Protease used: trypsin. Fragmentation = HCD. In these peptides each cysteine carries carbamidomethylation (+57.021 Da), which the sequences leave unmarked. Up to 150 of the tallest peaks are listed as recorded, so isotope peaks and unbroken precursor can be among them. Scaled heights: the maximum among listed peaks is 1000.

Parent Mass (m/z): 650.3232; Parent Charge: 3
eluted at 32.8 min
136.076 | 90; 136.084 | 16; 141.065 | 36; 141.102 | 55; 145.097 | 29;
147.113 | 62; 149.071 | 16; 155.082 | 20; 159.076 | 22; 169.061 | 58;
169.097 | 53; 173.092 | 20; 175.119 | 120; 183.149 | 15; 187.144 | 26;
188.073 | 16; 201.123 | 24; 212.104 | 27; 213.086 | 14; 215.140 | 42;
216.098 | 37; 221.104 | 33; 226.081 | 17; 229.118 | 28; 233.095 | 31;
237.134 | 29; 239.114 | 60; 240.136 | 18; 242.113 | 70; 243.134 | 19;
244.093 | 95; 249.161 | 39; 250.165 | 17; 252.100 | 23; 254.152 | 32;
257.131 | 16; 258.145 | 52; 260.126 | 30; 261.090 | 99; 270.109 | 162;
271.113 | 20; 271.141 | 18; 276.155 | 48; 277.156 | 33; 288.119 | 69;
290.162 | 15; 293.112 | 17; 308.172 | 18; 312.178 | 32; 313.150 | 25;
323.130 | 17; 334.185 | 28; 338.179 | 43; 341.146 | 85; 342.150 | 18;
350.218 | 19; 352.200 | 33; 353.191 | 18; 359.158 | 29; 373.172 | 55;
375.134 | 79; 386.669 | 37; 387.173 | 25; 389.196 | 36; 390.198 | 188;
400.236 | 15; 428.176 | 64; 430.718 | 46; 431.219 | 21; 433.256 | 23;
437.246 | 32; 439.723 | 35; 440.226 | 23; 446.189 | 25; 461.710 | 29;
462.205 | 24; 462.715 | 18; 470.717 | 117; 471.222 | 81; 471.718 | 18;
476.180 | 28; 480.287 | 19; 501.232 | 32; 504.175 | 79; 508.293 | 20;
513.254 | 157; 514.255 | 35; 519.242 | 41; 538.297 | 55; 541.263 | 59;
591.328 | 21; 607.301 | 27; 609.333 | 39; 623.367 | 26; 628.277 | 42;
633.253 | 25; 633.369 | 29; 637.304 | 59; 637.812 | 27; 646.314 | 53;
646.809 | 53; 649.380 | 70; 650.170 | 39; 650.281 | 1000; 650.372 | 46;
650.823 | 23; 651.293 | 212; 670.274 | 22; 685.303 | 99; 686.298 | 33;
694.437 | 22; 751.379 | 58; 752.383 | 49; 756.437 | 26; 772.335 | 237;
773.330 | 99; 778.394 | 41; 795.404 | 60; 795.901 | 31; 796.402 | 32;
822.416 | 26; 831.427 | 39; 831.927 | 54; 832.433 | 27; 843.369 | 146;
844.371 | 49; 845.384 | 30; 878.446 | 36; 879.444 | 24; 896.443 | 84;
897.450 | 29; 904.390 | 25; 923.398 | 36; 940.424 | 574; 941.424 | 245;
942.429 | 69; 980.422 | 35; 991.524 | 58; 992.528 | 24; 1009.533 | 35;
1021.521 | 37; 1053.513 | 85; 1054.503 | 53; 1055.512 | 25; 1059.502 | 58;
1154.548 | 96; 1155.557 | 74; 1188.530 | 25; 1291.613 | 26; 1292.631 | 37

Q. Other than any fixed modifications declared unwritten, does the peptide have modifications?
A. Yes: acetylation on the N-terminus.

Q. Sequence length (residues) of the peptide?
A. Residues: 19.

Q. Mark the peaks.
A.
y9 940.42
y9 isotope 941.42
y7 772.34
b3-H2O 270.11
y4 513.25
y8 843.37
y1 175.12
y9 2+ 470.72
y6 685.30
y11 1154.55
b4-H2O 341.15
y10 1053.51
b9 896.44
y9 2+ isotope 471.22
y11 isotope 1155.56
b3 288.12
y9 2nd isotope 942.43
b5-H2O 428.18
b8 795.40
int(HT) 239.11
b6-H2O 541.26
y12-H2O 2+ 637.30
b2-H2O 169.06
b10-H2O 991.52
int(PA-CO) 141.10
y16 2+ isotope 831.93
int(PA) 169.10
y12 2+ 646.31
y8 isotope 844.37
int(TL) 215.14
y5 628.28
y16 2+ 831.43
int(ASG) 216.10
y7 2+ 386.67
y9-NH3 923.40
b9-H2O 878.45
b8-H2O 2+ 389.20
y4 isotope 514.26
b10 1009.53
b9-H2O 2+ 439.72
int(HT-H2O) 221.10
int(HTL) 352.20
b8 isotope 796.40
y2 312.18
a3 260.13
y9-H2O 2+ 461.71
b4 359.16
b9 isotope 897.45
int(TA-CO) 145.10
int(VH) 237.13
int(HTL-H2O) 334.19
y12-H2O 2+ isotope 637.81
y16 2+ 2nd isotope 832.43
int(TL-CO) 187.14
y16-H2O 2+ 822.42
y12 1291.61
int(PASG) 313.15
y7 2+ isotope 387.17
b5 446.19
b9-H2O isotope 879.44
y9-NH3 2+ 462.21
b10-H2O isotope 992.53
int(SL) 201.12
b9-H2O 2+ isotope 440.23
a2 159.08
int(TA) 173.09
b3-H2O isotope 271.11
int(TA-H2O) 155.08
int(LVH) 350.22
b4-H2O isotope 342.15
y4 2+ 257.13

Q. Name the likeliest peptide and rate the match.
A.
  [Acetyl]-SGTASLVHTLPASGDSNHR [very high]

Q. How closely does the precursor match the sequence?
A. From the calculated m/z, 650.3206, an error of +4.1 ppm follows.

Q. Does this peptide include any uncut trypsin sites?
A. It has none.